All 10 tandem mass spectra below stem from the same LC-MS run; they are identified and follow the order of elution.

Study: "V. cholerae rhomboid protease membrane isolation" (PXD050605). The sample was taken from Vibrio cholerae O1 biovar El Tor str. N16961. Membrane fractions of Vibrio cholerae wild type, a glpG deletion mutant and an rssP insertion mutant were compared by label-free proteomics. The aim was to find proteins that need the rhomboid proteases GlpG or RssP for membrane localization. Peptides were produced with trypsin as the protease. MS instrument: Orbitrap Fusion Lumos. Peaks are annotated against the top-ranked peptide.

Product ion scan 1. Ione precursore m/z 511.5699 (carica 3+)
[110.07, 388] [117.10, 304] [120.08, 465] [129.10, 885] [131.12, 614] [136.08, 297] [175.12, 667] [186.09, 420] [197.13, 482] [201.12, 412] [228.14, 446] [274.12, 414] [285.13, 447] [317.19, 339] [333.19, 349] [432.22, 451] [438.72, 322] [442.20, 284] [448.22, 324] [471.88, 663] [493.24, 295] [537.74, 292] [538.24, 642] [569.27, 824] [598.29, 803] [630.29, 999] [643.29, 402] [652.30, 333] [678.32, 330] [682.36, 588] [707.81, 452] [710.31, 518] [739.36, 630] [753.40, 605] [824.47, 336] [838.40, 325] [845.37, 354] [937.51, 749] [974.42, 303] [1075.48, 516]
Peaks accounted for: 175.12 -> y1 +R, 317.19 -> y3 +AA, 432.22 -> y4 +D, 569.27 -> y5 +H, 682.36 -> y6 +L, 753.40 -> y7 +A, 630.29 -> y12²⁺, 710.31 -> y13²⁺ +C(cam), 274.12 -> b2 +LC(cam), 598.29 -> y12-CH4SO²⁺, 110.07 -> imm. H
Ranking:
#1 LC(cam)GSSM(ox)QALHDAAR: almost certain, 99%
PTMs: carbamidomethylation on C2 and oxidation on M6 | Precursor mass error: +0.5 ppm | Bonds covered: 8 of 13

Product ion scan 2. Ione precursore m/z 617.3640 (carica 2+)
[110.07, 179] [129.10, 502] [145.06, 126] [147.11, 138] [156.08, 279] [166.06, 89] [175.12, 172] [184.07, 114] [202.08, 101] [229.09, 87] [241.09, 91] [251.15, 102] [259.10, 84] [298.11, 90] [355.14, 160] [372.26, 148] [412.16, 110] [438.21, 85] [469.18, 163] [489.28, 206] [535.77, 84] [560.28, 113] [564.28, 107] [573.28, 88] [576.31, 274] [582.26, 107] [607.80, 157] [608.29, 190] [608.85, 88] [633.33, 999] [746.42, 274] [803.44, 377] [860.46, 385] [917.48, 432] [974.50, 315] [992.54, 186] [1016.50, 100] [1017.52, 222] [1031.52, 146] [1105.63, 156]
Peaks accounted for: 147.11 -> y1 +K, 372.26 -> y3 +PK, 992.54 -> y8, 1105.63 -> y9 +L, 129.10 -> y1-H2O, 608.85 -> p-NH3²⁺
Ranking:
#1 KLYQISEPKK: highly likely, 90%
PTMs: none | Precursor mass error: +0.5 ppm | Bonds covered: 4 of 9

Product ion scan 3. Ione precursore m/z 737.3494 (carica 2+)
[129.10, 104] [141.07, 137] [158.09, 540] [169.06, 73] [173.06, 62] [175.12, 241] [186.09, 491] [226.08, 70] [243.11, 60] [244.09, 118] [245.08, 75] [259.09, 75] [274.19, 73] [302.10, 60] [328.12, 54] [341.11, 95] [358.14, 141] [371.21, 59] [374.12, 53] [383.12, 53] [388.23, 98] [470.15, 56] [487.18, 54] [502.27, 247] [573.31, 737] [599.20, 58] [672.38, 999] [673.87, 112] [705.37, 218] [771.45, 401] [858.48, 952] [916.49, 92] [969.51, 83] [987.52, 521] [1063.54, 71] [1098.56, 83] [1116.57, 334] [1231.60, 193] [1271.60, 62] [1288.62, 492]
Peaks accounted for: 175.12 -> y1 +R, 274.19 -> y2 +V, 388.23 -> y3 +N, 502.27 -> y4 +N, 573.31 -> y5 +A, 672.38 -> y6 +V, 771.45 -> y7 +V, 858.48 -> y8 +S, 987.52 -> y9 +E, 1116.57 -> y10 +E, 1231.60 -> y11 +D, 1288.62 -> y12 +G, 186.09 -> b2 +NA, 243.11 -> b3 +G, 358.14 -> b4 +D, 487.18 -> b5 +E, 371.21 -> y3-NH3, 969.51 -> y9-H2O, 1098.56 -> y10-H2O, 1271.60 -> y12-NH3, 169.06 -> b2-NH3, 226.08 -> b3-NH3, 341.11 -> b4-NH3, 470.15 -> b5-NH3, 599.20 -> b6-NH3, 158.09 -> a2, 173.06 -> internal GD, 244.09 -> internal AGD, 245.08 -> internal DE, 259.09 -> internal EE, 302.10 -> internal GDE, 374.12 -> internal DEE
Ranking:
#1 NAGDEESVVANNVR: almost certain, 99%
PTMs: none | Precursor mass error: -0.9 ppm | Bonds covered: 12 of 13

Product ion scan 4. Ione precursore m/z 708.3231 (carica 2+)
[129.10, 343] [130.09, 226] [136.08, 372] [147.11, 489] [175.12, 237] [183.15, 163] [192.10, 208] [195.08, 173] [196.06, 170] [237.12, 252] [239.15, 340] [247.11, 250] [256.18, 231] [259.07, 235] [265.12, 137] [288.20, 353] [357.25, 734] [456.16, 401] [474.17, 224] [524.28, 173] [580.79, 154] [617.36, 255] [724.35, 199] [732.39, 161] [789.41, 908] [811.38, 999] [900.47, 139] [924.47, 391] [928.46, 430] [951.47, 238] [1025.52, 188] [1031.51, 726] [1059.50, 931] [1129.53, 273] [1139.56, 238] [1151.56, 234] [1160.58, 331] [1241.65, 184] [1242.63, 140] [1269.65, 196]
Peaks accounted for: 147.11 -> y1 +K, 524.28 -> y4 +TFE, 724.35 -> y6 +AE, 811.38 -> y7 +S, 924.47 -> y8 +I, 1025.52 -> y9 +T, 1139.56 -> y10 +N, 129.10 -> y1-H2O, 130.09 -> y1-NH3, 259.07 -> b2-H2O, 474.17 -> b4-H2O
Ranking:
#1 EM(ox)NTISAETFEK: almost certain, 99%
PTMs: oxidation on M2 | Precursor mass error: +2.1 ppm | Bonds covered: 7 of 11
Further peaks fit a co-eluting peptide: VRPGFEGGQMPLK (2+, m/z 708.38): 256.18 -> b2, 357.25 -> y3, 928.46 -> b9, 1059.50 -> b10, 1160.58 -> y11, 1269.65 -> b12

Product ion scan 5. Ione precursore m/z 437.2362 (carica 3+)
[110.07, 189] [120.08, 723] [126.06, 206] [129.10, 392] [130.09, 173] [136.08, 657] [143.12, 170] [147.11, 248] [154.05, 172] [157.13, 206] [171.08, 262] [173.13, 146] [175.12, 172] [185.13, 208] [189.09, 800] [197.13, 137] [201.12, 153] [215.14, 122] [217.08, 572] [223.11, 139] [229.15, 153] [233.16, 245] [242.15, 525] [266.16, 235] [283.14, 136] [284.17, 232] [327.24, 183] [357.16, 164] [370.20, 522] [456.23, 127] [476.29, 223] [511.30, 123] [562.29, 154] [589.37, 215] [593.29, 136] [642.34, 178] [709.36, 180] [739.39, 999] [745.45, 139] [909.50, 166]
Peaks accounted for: 147.11 -> y1 +K, 284.17 -> y2 +H, 511.30 -> y4 +QV, 642.34 -> y5 +M, 739.39 -> y6 +P, 370.20 -> y6²⁺, 909.50 -> y8 +GL, 217.08 -> b2 +SE, 129.10 -> y1-H2O, 130.09 -> y1-NH3, 266.16 -> y2-H2O, 189.09 -> a2, 242.15 -> internal LAG, 357.16 -> internal PMQ, 456.23 -> internal PMQV, 593.29 -> internal PMQVH, 110.07 -> imm. H
Ranking:
#1 SELAGLPMQVHK: almost certain, 99%
PTMs: none | Precursor mass error: +0.6 ppm | Bonds covered: 7 of 11

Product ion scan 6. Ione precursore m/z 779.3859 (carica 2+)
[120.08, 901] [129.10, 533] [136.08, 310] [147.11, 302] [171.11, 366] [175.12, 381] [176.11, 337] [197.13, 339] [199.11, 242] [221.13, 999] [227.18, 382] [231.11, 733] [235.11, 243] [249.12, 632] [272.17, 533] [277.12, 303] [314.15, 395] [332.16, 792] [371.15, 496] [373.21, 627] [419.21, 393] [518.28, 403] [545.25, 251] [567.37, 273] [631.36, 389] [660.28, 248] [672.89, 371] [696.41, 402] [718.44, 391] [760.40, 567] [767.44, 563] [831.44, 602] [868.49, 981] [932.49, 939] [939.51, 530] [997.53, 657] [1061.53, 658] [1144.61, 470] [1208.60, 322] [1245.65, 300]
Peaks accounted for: 175.12 -> y1 +R, 272.17 -> y2 +P, 419.21 -> y3 +M(ox), 518.28 -> y4 +V, 631.36 -> y5 +L, 760.40 -> y6 +E, 831.44 -> y7 +A, 932.49 -> y8 +T, 1061.53 -> y9 +E, 1208.60 -> y10 +F, 249.12 -> b2 +FT, 696.41 -> y6-CH4SO, 767.44 -> y7-CH4SO, 868.49 -> y8-CH4SO, 997.53 -> y9-CH4SO, 1144.61 -> y10-CH4SO, 1245.65 -> y11-CH4SO, 231.11 -> b2-H2O, 332.16 -> b3-H2O, 221.13 -> a2, 277.12 -> internal FE, 120.08 -> imm. F
Ranking:
#1 FTTFETAELVM(ox)PR: almost certain, 99%
PTMs: oxidation on M11 | Precursor mass error: +1.8 ppm | Bonds covered: 11 of 12

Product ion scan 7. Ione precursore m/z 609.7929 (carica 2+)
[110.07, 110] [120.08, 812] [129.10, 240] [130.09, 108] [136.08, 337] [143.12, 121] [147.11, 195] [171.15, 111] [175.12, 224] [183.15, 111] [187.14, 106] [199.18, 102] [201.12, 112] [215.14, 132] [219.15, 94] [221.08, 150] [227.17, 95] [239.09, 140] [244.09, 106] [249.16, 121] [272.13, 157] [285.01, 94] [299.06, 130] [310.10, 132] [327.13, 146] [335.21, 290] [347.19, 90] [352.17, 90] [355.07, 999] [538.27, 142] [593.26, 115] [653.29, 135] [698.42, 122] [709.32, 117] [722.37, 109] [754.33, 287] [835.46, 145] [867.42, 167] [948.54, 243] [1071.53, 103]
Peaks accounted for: 175.12 -> y1 +R, 538.27 -> y4 +AEY, 653.29 -> y5 +D, 754.33 -> y6 +T, 867.42 -> y7 +L, 1071.53 -> y9 +GF, 352.17 -> b3 +FGF, 120.08 -> imm. F, 136.08 -> imm. Y
Ranking:
#1 FGFLTDAEYR: almost certain, 99%
PTMs: none | Precursor mass error: -0.4 ppm | Bonds covered: 6 of 9

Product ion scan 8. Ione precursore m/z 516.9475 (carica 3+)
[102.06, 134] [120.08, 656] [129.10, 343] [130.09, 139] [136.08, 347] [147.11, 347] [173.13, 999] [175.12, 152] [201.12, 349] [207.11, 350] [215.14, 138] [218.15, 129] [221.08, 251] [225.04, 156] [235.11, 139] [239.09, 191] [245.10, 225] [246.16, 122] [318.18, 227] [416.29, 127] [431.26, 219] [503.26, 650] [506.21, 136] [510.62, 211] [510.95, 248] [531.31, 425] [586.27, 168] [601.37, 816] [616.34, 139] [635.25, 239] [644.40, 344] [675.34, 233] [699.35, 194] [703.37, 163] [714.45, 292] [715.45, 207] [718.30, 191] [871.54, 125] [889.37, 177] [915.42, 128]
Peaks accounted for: 147.11 -> y1 +K, 318.18 -> y3 +NG, 431.26 -> y4 +I, 601.37 -> y6 +GI, 714.45 -> y7 +I, 235.11 -> b2 +AY, 129.10 -> y1-H2O, 130.09 -> y1-NH3, 718.30 -> b7-H2O, 207.11 -> a2, 510.95 -> p-H2O³⁺, 102.06 -> imm. E, 136.08 -> imm. Y
Ranking:
#1 AYEEAATVIGIINGK: highly likely, 90%
PTMs: none | Precursor mass error: +0.7 ppm | Bonds covered: 6 of 14

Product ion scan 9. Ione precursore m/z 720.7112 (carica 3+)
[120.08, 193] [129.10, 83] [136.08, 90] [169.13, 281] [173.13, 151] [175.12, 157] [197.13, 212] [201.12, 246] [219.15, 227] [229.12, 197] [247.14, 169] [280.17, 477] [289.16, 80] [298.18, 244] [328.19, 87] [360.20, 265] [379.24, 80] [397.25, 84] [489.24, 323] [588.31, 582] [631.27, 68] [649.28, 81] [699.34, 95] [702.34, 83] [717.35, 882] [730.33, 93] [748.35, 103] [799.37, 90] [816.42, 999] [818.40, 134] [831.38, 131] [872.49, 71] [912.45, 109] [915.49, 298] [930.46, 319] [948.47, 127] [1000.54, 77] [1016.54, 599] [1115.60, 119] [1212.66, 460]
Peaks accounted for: 175.12 -> y1 +R, 289.16 -> y2 +N, 360.20 -> y3 +A, 489.24 -> y4 +E, 588.31 -> y5 +V, 717.35 -> y6 +E, 816.42 -> y7 +V, 915.49 -> y8 +V, 1016.54 -> y9 +T, 1115.60 -> y10 +V, 1212.66 -> y11 +P, 247.14 -> b2 +VF, 649.28 -> b6, 748.35 -> b7 +V, 948.47 -> b9 +SI, 699.34 -> y6-H2O, 631.27 -> b6-H2O, 730.33 -> b7-H2O, 930.46 -> b9-H2O, 219.15 -> a2, 169.13 -> internal PV-CO, 173.13 -> internal SI-CO, 197.13 -> internal PV, 201.12 -> internal SI, 229.12 -> internal VE, 280.17 -> internal SIP-H2O, 298.18 -> internal SIP, 328.19 -> internal VVE, 397.25 -> internal VSIP, 120.08 -> imm. F
Ranking:
#1 VFTEDGVSIPVTVVEVEANR: almost certain, 99%
PTMs: none | Precursor mass error: +0.4 ppm | Bonds covered: 14 of 19

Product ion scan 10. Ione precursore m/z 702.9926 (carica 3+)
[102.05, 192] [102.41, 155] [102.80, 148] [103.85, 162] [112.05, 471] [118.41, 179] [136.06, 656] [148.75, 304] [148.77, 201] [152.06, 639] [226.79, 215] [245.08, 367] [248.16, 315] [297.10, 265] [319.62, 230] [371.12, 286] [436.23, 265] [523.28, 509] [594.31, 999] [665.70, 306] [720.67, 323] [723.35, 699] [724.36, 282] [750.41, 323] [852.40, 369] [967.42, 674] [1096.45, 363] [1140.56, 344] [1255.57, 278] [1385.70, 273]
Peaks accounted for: 248.16 -> y2 +TK, 523.28 -> y5 +SST, 594.31 -> y6 +A, 723.35 -> y7 +E, 852.40 -> y8 +E, 967.42 -> y9 +D, 1096.45 -> y10 +E, 750.41 -> b7, 1140.56 -> b11, 1255.57 -> b12 +D, 245.08 -> internal ED, 102.05 -> imm. E
Ranking:
#1 LSTHPTLSSSEDEEASSTTK: highly likely, 90%
PTMs: none | Precursor mass error: -1.9 ppm | Bonds covered: 8 of 19